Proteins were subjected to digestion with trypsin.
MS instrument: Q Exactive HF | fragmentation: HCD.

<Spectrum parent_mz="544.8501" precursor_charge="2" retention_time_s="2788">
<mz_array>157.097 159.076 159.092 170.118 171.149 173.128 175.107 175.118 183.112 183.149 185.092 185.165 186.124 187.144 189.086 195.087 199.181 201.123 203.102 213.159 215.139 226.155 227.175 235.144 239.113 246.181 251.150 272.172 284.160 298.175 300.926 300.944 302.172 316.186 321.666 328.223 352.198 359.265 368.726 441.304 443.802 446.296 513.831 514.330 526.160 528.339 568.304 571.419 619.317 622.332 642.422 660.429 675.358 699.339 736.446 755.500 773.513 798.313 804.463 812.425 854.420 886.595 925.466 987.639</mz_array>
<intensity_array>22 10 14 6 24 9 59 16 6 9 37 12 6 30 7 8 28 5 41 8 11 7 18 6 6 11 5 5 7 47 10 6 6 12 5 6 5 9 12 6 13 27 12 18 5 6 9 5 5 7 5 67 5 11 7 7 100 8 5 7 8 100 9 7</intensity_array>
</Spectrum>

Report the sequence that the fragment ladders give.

From precursor m/z 544.8501 and charge 2+, the neutral mass comes to 1087.686 Da.

The y ladder begins at 19.018 (water plus a proton) and is read from the C-terminus:
y2 246.181: +227.163 = possibly K + V (order not shown)
y3 359.265: +113.084 = L/I
y4 446.296: +87.031 = S
y 660.429: +214.133 = possibly L/I + T (order not shown)
y 773.513: +113.084 = L/I
y 886.595: +113.082 = L/I
y 987.639: +101.044 = T
From the last y ion to the whole peptide (MH+): 101.05 = T

b series from the N-terminal end, starting value H+ (1.007):
b2 203.102: +202.095 = possibly A + M, or T + T (order not shown)
b3 316.186: +113.084 = L/I

These singly charged ions give only part of the sequence: TTLL[gap 214.133]SL[gap 227.163]. Read L as L or I.

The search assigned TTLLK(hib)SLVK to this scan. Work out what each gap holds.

Gap 214.133 -> K(hib) (214.132)
Gap 227.163 -> VK (227.163)
Its calculated mass is 1087.685 Da, and the precursor gives 1087.686.

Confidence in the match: 90%
Marked peaks:
173.128,internal SL-28
175.107,a2
183.112,internal SL-18
185.092,b2-18
185.165,internal LV-28
199.181,internal LL-28
201.123,internal SL
203.102,b2
213.159,internal LV
215.139,y4-17^2+
227.175,internal LL
246.181,y2
284.160,internal K(hib)S-18
298.175,b3-18
302.172,internal K(hib)S
316.186,b3
328.223,internal LK(hib)
359.265,y3
441.304,internal LLK(hib)
443.802,y7^2+
446.296,y4
528.339,internal LLK(hib)S
642.422,y5-18
660.429,y5
755.500,y6-18
773.513,y6
886.595,y7
987.639,y8